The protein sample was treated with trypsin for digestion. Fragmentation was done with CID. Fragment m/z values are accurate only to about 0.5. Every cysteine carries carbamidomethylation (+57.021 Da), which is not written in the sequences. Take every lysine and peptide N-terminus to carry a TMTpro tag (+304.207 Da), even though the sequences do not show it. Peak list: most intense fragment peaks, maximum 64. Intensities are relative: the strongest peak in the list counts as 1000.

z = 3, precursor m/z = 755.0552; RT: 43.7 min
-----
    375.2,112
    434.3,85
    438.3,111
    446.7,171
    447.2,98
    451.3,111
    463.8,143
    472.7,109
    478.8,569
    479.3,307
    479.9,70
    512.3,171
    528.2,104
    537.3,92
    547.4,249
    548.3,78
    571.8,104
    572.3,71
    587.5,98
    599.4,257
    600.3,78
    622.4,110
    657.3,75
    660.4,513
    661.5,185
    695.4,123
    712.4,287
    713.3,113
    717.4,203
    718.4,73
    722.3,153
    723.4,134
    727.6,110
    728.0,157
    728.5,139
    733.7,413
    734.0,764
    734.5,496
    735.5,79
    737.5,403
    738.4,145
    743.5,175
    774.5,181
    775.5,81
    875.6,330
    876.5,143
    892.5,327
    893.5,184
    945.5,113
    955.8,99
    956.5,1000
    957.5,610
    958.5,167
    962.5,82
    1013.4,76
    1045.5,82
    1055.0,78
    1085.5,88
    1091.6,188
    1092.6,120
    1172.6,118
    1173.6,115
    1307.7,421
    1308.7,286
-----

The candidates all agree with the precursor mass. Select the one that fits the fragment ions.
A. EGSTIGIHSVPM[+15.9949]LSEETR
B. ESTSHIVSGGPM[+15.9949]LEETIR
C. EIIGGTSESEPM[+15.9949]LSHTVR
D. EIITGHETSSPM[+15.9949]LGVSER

Candidate C: EIIGGTSESEPM[+15.9949]LSHTVR.

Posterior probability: 0.99
Peaks accounted for: y3 (375.2), y4 (512.3), y5 (599.4), y6 (712.4), y8 (956.5), y8(2+) (478.8), y9 (1085.5), y10 (1172.6), y12(3+) (463.8), b1 (434.3), b2 (547.4), b3 (660.4), b4 (717.4), b5 (774.5), b6 (875.6), b7 (962.5), b8 (1091.6), b10 (1307.7), b17(2+) (1045.5), b2 13C (548.3), y5 13C (600.3), b3 13C (661.5), y6 13C (713.3), b4 13C (718.4), b5 13C (775.5), y8 13C (957.5), b8 13C (1092.6), b10 13C (1308.7)